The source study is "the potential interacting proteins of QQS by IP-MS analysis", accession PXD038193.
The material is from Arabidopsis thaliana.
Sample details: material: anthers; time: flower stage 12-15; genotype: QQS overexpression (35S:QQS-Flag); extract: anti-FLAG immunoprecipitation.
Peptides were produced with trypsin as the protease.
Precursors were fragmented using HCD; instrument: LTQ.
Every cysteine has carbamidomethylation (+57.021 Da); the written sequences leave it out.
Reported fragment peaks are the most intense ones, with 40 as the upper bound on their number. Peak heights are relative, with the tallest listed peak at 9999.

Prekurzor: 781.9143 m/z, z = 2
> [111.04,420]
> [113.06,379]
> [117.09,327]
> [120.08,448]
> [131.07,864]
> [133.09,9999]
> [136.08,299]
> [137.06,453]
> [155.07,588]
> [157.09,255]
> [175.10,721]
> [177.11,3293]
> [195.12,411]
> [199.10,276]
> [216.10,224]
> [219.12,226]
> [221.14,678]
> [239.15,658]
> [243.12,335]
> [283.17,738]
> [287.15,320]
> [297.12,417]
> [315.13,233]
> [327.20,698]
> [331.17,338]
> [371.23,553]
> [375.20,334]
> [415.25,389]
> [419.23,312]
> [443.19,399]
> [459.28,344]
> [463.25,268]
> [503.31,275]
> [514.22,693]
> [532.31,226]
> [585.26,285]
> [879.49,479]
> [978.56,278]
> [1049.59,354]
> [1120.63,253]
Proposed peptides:
1. (+42.01)-GSQQAAVSFLSNLAK	fairly high, 90%
Elemental formula: C68H111N19O23; Calculated mass: 1561.8100 Da; Share of listed intensity explained: 14%; Bond coverage: 6 of 14; Organism: Arabidopsis thaliana
Ion assignments:
m/z 120.08: immonium F
m/z 297.12: b3-H2O
m/z 315.13: b3
m/z 443.19: b4
m/z 514.22: b5
m/z 532.31: y5
m/z 585.26: b6
m/z 879.49: y8
m/z 978.56: y9
m/z 1049.59: y10
m/z 1120.63: y11